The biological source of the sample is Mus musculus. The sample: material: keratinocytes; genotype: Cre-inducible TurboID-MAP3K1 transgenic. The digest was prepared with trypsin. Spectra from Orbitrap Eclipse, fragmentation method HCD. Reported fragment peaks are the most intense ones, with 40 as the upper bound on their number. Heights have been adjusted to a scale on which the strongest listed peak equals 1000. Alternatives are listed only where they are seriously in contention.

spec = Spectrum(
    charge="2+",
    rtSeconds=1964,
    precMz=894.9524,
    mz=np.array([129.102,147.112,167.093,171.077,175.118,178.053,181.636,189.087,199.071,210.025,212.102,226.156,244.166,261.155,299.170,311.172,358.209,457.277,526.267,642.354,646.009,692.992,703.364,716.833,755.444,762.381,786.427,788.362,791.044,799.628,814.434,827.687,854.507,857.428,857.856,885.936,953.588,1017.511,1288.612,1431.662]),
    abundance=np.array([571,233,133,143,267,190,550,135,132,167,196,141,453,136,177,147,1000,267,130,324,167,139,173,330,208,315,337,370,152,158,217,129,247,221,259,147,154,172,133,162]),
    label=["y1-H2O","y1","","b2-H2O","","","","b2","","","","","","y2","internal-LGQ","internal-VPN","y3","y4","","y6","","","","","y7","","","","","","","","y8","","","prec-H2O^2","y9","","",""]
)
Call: TSESSSEQVVLGQVPNK (prob. 0.99)
Mods: none
Formula: C74H125N21O30
Calculated mass: 1787.8901 Da
Precursor mass error: +0.1 ppm
Explained intensity: 40%
Backbone bonds with an ion: 9 of 16
Precursor neutral mass: 1787.890 Da
Order taken from the database: T1-S2, E3-Q8, G12-Q13